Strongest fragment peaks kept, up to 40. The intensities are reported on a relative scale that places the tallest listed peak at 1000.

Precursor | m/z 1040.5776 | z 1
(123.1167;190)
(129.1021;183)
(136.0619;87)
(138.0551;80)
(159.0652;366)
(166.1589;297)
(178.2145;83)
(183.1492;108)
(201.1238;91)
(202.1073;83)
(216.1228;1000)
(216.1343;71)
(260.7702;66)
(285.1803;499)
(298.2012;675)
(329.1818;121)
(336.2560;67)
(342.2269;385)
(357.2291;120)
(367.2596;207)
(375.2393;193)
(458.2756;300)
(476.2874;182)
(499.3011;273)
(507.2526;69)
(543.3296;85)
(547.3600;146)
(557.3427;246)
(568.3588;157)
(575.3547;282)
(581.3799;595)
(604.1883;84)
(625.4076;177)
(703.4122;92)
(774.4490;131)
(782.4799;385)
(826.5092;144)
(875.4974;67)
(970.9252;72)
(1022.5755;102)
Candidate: KFVTVQATF (confidence 0.99)
Modified residues: none
Elemental formula: C50H77N11O13
Matched intensity: 20%
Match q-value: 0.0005
Protein match: Complement C3 (C3, P01024)
Protein's organism: Homo sapiens
Explained peaks: 375.2393 b3 | 458.2756 b4-H2O | 476.2874 b4 | 547.3600 a5 | 557.3427 b5-H2O | 575.3547 b5 | 703.4122 b6 | 774.4490 b7 | 875.4974 b8 | 1022.5755 prec-H2O

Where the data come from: Taxon: Homo sapiens. No enzymatic digestion preceded the measurement of these peptides. MS2 spectra: HCD, acquired on Orbitrap Fusion Lumos.